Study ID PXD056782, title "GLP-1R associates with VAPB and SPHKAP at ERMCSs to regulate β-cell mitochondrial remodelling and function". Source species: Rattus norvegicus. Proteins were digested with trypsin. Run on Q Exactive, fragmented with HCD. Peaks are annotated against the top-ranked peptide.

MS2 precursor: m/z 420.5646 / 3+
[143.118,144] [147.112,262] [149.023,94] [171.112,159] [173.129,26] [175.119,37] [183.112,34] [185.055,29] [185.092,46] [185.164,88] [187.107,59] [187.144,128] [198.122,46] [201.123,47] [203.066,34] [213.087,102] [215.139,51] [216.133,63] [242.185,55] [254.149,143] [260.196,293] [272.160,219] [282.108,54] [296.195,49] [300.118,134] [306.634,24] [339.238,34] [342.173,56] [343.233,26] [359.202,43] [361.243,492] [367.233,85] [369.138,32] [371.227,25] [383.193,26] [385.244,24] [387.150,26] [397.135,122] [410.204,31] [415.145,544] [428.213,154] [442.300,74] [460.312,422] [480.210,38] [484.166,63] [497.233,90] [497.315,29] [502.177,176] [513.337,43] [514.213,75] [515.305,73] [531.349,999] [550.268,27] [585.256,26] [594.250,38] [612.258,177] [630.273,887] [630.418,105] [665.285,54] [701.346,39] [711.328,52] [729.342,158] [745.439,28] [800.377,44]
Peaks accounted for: 147.112 y1 +K | 260.196 y2 +L | 361.243 y3 +T | 460.312 y4 +V | 531.349 y5 +A | 630.418 y6 +V | 745.439 y7 +D | 216.133 b2 +KS | 428.213 b4 +PD | 630.273 b6 +SD | 729.342 b7 +V | 800.377 b8 +A | 242.185 y2-H2O | 343.233 y3-H2O | 442.300 y4-H2O | 513.337 y5-H2O | 198.122 b2-H2O | 410.204 b4-H2O | 497.233 b5-H2O | 612.258 b6-H2O | 306.634 b6-H2O 2+ | 711.328 b7-H2O | 701.346 a7 | 143.118 int. VA-CO | 171.112 int. VA | 173.129 int. VT-CO | 183.112 int. VT-H2O | 185.055 int. DS-H2O | 185.092 int. SP | 187.144 int. TL-CO | 201.123 int. VT | 203.066 int. DS | 213.087 int. PD | 215.139 int. TL | 254.149 int. AVT-H2O | 272.160 int. AVT | 282.108 int. SPD-H2O | 300.118 int. SPD | 371.227 int. VAVT | 385.244 int. AVTL | 387.150 int. SPDS | 415.145 int. PDSD | 514.213 int. PDSDV
Proposed sequence: KSPDSDVAVTLK, probability 0.99
Formula: C54H94N14O20
Mass error: -3.9 ppm
Share of listed intensity explained: 84%
Neutral mass: 1258.672 Da
Order not fixed by the main ion series: K1-S2, P3-D4